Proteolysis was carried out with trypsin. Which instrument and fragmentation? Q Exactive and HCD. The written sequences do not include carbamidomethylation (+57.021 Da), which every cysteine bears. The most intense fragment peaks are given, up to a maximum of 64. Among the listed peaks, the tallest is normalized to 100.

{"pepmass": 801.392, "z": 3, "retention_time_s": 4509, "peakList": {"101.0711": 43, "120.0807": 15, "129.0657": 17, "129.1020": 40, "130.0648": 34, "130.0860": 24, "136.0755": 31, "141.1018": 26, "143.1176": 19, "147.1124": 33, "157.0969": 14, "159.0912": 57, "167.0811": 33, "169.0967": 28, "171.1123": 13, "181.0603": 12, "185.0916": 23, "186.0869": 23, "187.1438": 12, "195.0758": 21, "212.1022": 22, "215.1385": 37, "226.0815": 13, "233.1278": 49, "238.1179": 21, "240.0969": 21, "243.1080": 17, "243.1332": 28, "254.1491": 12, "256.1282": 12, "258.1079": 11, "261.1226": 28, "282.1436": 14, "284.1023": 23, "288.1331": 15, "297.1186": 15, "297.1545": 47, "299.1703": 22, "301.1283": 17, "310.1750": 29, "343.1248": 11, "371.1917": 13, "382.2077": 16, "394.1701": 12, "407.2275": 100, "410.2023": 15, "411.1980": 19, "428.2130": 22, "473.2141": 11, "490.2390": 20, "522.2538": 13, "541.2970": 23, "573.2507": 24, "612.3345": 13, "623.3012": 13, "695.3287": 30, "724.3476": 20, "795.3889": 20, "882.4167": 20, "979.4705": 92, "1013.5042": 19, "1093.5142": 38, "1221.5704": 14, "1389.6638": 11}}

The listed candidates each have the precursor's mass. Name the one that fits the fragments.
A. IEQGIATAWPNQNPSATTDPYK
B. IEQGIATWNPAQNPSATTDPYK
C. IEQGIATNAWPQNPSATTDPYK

(B)

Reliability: confident, 99%
Peak identities:
ion	m/z
imm(Q)	101.0711
y1-H2O	129.1020
y1-NH3	130.0860
imm(Y)	136.0755
internal PA-CO	141.1018
internal GI-CO	143.1176
y1	147.1124
internal PS-CO	157.0969
imm(W)	159.0912
internal PS-H2O	167.0811
internal PA	169.0967
internal GI	171.1123
internal PS	185.0916
internal QG	186.0869
internal NP	212.1022
a2	215.1385
internal PY-CO	233.1278
internal PSA-H2O	238.1179
internal EQ-H2O	240.0969
internal QN	243.1080
b2	243.1332
internal PSA	256.1282
internal EQ	258.1079
internal PY	261.1226
internal TW	288.1331
internal PAQ	297.1545
internal QGI	299.1703
internal WN	301.1283
y2	310.1750
b3	371.1917
y3	407.2275
b4-H2O	410.2023
internal NPAQ	411.1980
b4	428.2130
internal ATWN	473.2141
y9^2+	490.2390
y4	522.2538
b5	541.2970
internal PSATTD	573.2507
b6	612.3345
y5	623.3012
y13^2+	695.3287
y6	724.3476
y7	795.3889
y8	882.4167
y9	979.4705
b9	1013.5042
y10	1093.5142
y11	1221.5704
y13	1389.6638